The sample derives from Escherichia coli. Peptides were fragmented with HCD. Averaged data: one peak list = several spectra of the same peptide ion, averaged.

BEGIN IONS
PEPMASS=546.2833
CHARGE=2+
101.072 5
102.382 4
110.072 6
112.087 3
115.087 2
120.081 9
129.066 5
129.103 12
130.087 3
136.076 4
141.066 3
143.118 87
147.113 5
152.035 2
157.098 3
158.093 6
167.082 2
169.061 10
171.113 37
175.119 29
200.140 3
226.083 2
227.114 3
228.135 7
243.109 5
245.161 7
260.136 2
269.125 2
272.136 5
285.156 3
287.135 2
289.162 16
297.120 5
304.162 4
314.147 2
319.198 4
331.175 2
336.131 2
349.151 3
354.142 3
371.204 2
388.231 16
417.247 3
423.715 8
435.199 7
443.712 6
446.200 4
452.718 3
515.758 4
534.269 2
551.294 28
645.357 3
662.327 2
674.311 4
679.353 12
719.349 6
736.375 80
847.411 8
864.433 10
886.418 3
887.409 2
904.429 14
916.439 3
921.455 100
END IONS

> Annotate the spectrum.
  175.119 y1 +R
  289.162 y2 +N
  388.231 y3 +V
  551.294 y4 +Y
  679.353 y5 +Q
  736.375 y6 +G
  864.433 y7 +Q
  921.455 y8 +G
  171.113 b2 +AV
  228.135 b3 +G
  158.093 y1-NH3
  272.136 y2-NH3
  371.204 y3-NH3
  534.269 y4-NH3
  662.327 y5-NH3
  719.349 y6-NH3
  847.411 y7-NH3
  904.429 y8-NH3
  452.718 y8-NH3++
  143.118 a2
  200.140 a3
  129.103 int. VG-CO
  157.098 int. VG
  243.109 int. GQG
  285.156 int. VGQ
  314.147 int. QGQ
  349.151 int. GQY
  101.072 imm. Q
  112.087 imm. R-NH3
  136.076 imm. Y

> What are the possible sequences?
AVGQGQYVNR
Conf.: secure, 99%

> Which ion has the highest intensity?
m/z 921.455 is identified as y8, representing the last 8 residues (GQGQYVNR), charge 1+.